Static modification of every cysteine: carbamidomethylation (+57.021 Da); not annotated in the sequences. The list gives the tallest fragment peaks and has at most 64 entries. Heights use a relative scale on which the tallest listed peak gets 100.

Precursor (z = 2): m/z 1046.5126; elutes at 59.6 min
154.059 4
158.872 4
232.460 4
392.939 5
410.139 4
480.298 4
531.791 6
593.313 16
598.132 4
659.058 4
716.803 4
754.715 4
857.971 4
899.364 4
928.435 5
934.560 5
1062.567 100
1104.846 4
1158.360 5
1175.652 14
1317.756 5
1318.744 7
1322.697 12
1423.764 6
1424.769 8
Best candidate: STM[+15.9949]FDATFIPGGPHVETLR
Match probability: 0.60
Observed mass: 2091.011 Da
Interpreted peaks: y10 (1062.57) | y11 (1175.65) | y13 iso1 (1424.77) | y13 (1423.76) | y10(2+) (531.79) | b8-H2O (899.36) | M[+15.9949]FD internal (410.14)

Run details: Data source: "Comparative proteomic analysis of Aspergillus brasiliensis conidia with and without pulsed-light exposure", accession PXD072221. Biological source: Aspergillus brasiliensis CBS 101740. Experimental condition: strain: CBS 101740; material: conidia; treatment: untreated control; dose: 0 J/cm2. Proteins were proteolysed with trypsin. MS/MS acquired on Q Exactive HF.